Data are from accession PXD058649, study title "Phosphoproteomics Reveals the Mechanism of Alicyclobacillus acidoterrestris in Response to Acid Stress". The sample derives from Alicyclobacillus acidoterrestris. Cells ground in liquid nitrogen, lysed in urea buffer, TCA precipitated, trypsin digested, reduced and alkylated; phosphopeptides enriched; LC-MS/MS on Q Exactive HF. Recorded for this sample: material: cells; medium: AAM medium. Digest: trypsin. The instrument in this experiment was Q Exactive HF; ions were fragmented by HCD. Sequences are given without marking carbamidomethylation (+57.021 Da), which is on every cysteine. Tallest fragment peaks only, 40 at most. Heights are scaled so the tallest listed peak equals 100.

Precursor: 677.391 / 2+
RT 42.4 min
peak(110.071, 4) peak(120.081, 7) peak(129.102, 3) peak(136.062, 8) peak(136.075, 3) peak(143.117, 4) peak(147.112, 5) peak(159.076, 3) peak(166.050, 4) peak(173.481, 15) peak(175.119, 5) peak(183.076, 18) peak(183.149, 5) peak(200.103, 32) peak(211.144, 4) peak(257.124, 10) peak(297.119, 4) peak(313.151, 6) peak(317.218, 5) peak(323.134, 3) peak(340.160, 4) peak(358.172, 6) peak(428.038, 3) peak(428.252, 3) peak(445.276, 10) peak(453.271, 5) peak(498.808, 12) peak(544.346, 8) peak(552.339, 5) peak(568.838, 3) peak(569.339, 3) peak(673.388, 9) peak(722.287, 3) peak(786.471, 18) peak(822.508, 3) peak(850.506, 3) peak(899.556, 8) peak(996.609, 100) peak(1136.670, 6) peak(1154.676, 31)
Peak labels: 147.112 y1; 317.218 y3; 445.276 y4; 544.346 y5; 673.388 y6; 786.471 y7; 899.556 y8; 996.609 y9; 498.808 y9(2+); 1154.676 y11; 200.103 b2; 257.124 b3; 358.172 b4; 129.102 y1-18; 428.252 y4-17; 1136.670 y11-18; 568.838 y11-18(2+); 183.076 b2-17; 340.160 b4-18; 159.076 int(GT); 183.149 int(PL-28); 211.144 int(PL); 453.271 int(PLLE); 552.339 int(PLLEV); 569.339 y11-18(2+) 13C
First choice: AQGTPLLEVQGLK
P(correct): 99%
Modified residues: none
Formula: C60H104N16O19
Theoretical neutral mass: 1352.7664 Da
Explained intensity: 81%
Backbone bonds with an ion: 10 of 12
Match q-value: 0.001
Species: Alicyclobacillus acidoterrestris
Observed mass: 1352.767 Da